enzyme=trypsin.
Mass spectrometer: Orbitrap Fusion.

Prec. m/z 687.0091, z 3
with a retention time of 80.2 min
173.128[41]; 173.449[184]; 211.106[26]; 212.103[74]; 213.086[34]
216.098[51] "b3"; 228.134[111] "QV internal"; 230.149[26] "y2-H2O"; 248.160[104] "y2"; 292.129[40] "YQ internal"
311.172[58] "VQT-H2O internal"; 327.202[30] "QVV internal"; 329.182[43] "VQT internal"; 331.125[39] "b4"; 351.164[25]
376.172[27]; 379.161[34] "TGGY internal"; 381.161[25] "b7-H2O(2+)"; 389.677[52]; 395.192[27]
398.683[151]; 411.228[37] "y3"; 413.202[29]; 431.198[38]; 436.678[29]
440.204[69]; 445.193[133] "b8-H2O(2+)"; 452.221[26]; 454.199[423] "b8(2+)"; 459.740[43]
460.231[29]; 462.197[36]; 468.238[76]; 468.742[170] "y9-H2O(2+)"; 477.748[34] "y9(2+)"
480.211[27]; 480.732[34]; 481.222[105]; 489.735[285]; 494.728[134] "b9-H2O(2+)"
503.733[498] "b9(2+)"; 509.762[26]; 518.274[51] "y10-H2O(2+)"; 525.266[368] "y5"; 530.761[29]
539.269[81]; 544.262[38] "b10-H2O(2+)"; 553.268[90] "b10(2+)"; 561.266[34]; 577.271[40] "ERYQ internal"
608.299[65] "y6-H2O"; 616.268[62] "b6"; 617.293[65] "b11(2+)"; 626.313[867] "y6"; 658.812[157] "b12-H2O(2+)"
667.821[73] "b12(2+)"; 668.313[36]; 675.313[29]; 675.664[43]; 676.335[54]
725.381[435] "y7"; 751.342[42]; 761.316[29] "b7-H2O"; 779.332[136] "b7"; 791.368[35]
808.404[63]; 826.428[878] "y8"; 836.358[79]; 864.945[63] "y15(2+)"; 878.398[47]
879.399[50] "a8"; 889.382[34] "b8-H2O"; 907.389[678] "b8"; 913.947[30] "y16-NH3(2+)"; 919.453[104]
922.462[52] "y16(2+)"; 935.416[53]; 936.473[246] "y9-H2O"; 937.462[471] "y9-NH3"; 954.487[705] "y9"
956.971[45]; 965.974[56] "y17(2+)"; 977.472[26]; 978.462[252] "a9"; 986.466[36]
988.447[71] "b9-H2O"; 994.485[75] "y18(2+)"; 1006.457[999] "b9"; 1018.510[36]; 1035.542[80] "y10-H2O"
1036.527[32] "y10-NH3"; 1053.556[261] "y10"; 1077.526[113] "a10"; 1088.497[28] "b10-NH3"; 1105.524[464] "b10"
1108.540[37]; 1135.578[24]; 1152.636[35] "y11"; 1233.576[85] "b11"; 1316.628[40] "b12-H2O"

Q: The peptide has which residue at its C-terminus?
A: Lysine [K].

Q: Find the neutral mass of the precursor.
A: 2058.005 Da. Working: subtract the proton mass 1.00728 from the m/z, then multiply by 3.

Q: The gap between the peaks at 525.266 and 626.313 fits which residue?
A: A gap of 101.047 fits threonine (T), residue mass 101.048.

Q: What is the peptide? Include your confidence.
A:
  AGSDERYQVVQTVTGGYTK [99%]

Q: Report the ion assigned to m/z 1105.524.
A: The annotation at m/z 1105.524 is b10, which stands for the first 10 residues (AGSDERYQVV), charge 1+.

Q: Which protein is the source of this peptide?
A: Glucan-binding YG repeat protein (ABID13_002364, A0ABV2FXG7, Enterocloster citroniae), residues 466 to 484.

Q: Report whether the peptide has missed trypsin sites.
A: After R6; 1 in total.

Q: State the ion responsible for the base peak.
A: The ion at m/z 1006.457 is b9, corresponding to the first 9 residues (AGSDERYQV), charge 1+.